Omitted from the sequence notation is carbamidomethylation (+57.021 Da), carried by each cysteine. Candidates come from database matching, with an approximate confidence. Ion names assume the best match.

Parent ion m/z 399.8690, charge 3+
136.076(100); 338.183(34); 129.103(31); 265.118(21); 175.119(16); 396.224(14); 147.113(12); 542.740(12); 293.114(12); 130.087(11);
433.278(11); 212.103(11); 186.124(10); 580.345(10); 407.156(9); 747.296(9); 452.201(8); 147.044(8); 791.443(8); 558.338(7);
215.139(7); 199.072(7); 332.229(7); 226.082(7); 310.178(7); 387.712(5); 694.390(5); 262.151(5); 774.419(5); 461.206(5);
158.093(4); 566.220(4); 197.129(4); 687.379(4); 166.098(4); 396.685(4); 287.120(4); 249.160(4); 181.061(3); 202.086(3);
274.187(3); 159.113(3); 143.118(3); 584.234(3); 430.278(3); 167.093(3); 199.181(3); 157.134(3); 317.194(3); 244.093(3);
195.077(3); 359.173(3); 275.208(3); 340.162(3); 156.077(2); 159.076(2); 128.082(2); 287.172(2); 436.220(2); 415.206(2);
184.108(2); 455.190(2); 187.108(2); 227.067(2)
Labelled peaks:
  147.113 y1 +K
  275.208 y2 +K
  332.229 y3 +G
  433.278 y4 +T
  580.345 y5 +F
  694.390 y6 +N
  791.443 y7 +P
  396.224 y7^2
  293.114 b2 +YE
  407.156 b3 +N
  129.103 y1-H2O
  130.087 y1-NH3
  774.419 y7-NH3
  387.712 y7-NH3^2
  265.118 a2
  159.076 int TG
  184.108 int NP-CO
  186.124 int GK
  212.103 int NP
  226.082 int EN-H2O
  244.093 int EN
  287.172 int TGK
  359.173 int PNF
  455.190 int ENPN
  136.076 imm Y
Call: YENPNFTGKK [near certain, 99%]
Modifications: none
Theoretical neutral mass: 1196.5826 Da
Precursor mass error: +2.2 ppm
Share of listed intensity explained: 59%
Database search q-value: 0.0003
Species: Homo sapiens
Neutral mass: 1196.585 Da
Stretches of unproven order: Y1-E2

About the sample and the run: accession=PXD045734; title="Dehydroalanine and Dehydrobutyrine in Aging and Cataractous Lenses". The sample derives from Homo sapiens. Proteins were subjected to digestion with trypsin. Which instrument and fragmentation? Q Exactive and HCD.